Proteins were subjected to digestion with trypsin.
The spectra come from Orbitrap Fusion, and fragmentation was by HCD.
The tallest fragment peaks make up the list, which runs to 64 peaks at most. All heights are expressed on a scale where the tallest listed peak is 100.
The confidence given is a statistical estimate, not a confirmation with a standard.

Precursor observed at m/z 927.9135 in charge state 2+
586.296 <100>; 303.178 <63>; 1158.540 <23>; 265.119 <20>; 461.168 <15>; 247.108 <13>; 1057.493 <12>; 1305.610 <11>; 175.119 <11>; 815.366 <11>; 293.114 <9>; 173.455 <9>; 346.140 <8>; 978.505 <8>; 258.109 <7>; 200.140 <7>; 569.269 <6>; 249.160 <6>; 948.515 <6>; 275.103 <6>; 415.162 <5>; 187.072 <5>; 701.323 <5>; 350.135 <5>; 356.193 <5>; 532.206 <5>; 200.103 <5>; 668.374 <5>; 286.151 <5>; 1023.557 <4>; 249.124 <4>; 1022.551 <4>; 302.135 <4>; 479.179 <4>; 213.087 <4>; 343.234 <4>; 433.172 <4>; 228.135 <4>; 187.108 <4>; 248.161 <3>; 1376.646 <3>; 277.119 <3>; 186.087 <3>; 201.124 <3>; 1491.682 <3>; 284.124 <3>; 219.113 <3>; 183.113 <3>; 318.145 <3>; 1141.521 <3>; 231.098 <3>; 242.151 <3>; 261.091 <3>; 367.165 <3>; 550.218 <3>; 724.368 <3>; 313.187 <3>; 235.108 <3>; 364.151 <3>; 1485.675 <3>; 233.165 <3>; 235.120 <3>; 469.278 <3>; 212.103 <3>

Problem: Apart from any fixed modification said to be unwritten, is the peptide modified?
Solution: Yes, specifically deamidation on N4.

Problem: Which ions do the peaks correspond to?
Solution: y1 (175.119) | y2 (303.178) | y5 (586.296) | y6 (701.323) | y7 (815.366) | y9 (1057.493) | y10 (1158.540) | y11 (1305.610) | y12 (1376.646) | y13 (1491.682) | b2 (293.114) | b3 (364.151) | b4 (479.179) | b5 (550.218) | y2-NH3 (286.151) | y5-NH3 (569.269) | y10-NH3 (1141.521) | b2-H2O (275.103) | b3-H2O (346.140) | b4-H2O (461.168) | b5-H2O (532.206) | a2 (265.119) | internal AN[Deamidated] (187.072) | internal LN-CO (200.140) | internal DP (213.087) | internal AF (219.113) | internal LN (228.135) | internal TE (231.098) | internal YA (235.108) | internal FT (249.124) | internal AN[Deamidated]A (258.109) | internal DPA (284.124) | internal YAN[Deamidated] (350.135)

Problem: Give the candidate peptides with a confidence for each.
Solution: EYAN[Deamidated]AFTELNDPADQR [very high]

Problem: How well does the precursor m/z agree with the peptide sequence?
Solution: The error is +3.1 ppm relative to the theoretical m/z of 927.9107.

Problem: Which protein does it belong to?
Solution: Lysine--tRNA ligase (lysS, Q8RG52), residues 409 to 424.